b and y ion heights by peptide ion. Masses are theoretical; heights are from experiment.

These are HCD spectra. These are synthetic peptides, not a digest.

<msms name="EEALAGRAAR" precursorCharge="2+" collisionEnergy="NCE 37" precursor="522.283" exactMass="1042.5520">
<m_z>175.119 246.156 259.092 265.662 301.180 317.193 330.130 357.722 393.241 443.214 457.762 530.316 601.353 714.437 727.373 785.474 798.410 869.448</m_z>
<y>0.59 0.06 0.53 0.05 0.09 0.17 0.45 0.12 1.00 0.05 0.55 0.09 0.18 0.08 0.08 0.11 0.05 0.15</y>
<label>"y1" "y2" "b2" "y5 2+" "y6 2+" "y3" "b3" "y7 2+" "y8 2+" "b4" "y9 2+" "y5" "y6" "y7" "b7" "y8" "b8" "b9"</label>
</msms>

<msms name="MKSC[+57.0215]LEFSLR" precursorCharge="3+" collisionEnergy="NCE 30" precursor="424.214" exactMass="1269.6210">
<m_z>175.119 188.121 254.106 260.143 261.655 288.203 310.648 375.235 507.205 522.303 570.298 620.289 651.346 749.332 764.430 924.461 1011.493</m_z>
<y>0.21 0.01 0.01 0.05 0.04 0.11 0.01 0.53 0.12 1.00 0.13 0.06 0.35 0.05 0.06 0.02 0.06</y>
<label>"y1" "y3 2+" "b4 2+" "b2" "y4 2+" "y2" "b5 2+" "y3" "b4" "y4" "y9 2+" "b5" "y5" "b6" "y6" "y7" "y8"</label>
</msms>

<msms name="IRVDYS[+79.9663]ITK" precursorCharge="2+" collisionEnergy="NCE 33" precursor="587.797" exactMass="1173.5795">
<m_z>147.113 248.160 270.192 361.245 484.288 647.351</m_z>
<y>0.93 1.00 0.10 0.23 0.70 0.16</y>
<label>"y1" "y2" "b2" "y3" "b4" "b5"</label>
</msms>

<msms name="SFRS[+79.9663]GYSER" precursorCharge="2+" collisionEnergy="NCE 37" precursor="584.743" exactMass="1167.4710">
<m_z>175.119 235.108 304.162 391.209 467.693 541.227 554.257 558.207 611.278 778.292</m_z>
<y>1.00 0.11 0.08 0.27 0.03 0.03 0.05 0.03 0.40 0.09</y>
<label>"y1" "b2" "y2" "b3" "y7 2+" "y8 2+" "y4" "b4" "y5" "b6"</label>
</msms>

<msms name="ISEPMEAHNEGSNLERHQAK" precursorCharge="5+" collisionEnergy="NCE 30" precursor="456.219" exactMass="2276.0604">
<m_z>147.113 201.123 218.150 320.188 330.166 346.208 384.709 427.219 441.251 498.273 507.250 530.929 541.789 570.299 573.943 617.624 634.821 639.369 644.627 649.974 687.313 691.842 760.372 768.411 795.890 860.411 925.932</m_z>
<y>0.40 0.31 0.16 0.06 0.04 0.06 0.19 0.20 0.15 0.19 0.61 0.47 0.06 0.39 0.54 0.70 0.38 0.12 0.23 0.97 0.28 1.00 0.42 0.13 0.25 0.38 0.19</y>
<label>"y1" "b2" "y2" "y5 2+" "b3" "y3" "y6 2+" "b4" "y7 2+" "y8 2+" "y13 3+" "y14 3+" "y9 2+" "y10 2+" "y15 3+" "y16 3+" "y11 2+" "y5" "b17 3+" "y17 3+" "b18 3+" "y12 2+" "y13 2+" "y6" "y14 2+" "y15 2+" "y16 2+"</label>
</msms>

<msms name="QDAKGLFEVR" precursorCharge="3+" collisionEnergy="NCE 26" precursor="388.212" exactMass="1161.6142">
<m_z>175.119 244.093 274.187 275.653 315.130 403.230 424.753 460.272 517.785 550.298 663.382 720.404</m_z>
<y>0.19 0.02 0.75 0.22 0.02 1.00 0.13 0.15 0.12 0.97 0.07 0.43</y>
<label>"y1" "b2" "y2" "y4 2+" "b3" "y3" "y7 2+" "y8 2+" "y9 2+" "y4" "y5" "y6"</label>
</msms>

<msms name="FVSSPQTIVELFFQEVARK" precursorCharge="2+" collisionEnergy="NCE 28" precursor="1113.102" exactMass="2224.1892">
<m_z>247.144 602.362 860.451 877.489 903.001 946.517 990.033 1024.557 1137.641 1266.684 1365.753 1478.837</m_z>
<y>0.12 0.12 0.06 0.24 1.00 0.29 0.35 0.35 0.18 0.35 0.53 0.12</y>
<label>"b2" "y5" "b8" "y7" "y15 2+" "y16 2+" "y17 2+" "y8" "y9" "y10" "y11" "y12"</label>
</msms>

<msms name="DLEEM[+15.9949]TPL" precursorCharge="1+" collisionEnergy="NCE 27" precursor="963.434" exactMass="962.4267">
<m_z>229.118 229.155 330.202 358.161 477.238 487.203 634.239 735.287</m_z>
<y>0.23 0.92 0.43 0.39 0.12 0.69 0.55 1.00</y>
<label>"b2" "y2" "y3" "b3" "y4" "b4" "b5" "b6"</label>
</msms>

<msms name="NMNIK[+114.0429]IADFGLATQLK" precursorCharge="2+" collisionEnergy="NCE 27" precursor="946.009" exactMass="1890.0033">
<m_z>147.113 246.091 260.197 360.134 388.255 473.218 489.303 560.340 673.424 709.904 715.356 730.446 766.446 823.467 828.440 877.514 888.987 899.477 992.541 1014.504 1063.578 1161.572 1176.662 1218.594 1331.678 1402.715 1418.800 1503.762 1531.884 1645.927</m_z>
<y>0.04 0.46 0.08 0.44 0.07 0.35 0.13 0.13 0.04 0.16 0.22 0.24 0.16 0.26 0.18 0.30 0.23 0.11 0.36 0.07 1.00 0.05 0.91 0.02 0.03 0.03 0.68 0.02 0.10 0.05</y>
<label>"y1" "b2" "y2" "b3" "y3" "b4" "y4" "y5" "y6" "y12 2+" "b5" "y7" "y13 2+" "y14 2+" "b6" "y8" "y15 2+" "b7" "y9" "b8" "y10" "b9" "y11" "b10" "b11" "b12" "y12" "b13" "y13" "y14"</label>
</msms>

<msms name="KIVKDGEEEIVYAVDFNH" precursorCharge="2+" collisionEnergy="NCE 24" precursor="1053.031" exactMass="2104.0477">
<m_z>156.077 417.188 532.215 865.384</m_z>
<y>0.50 0.50 1.00 0.50</y>
<label>"y1" "y3" "y4" "y7"</label>
</msms>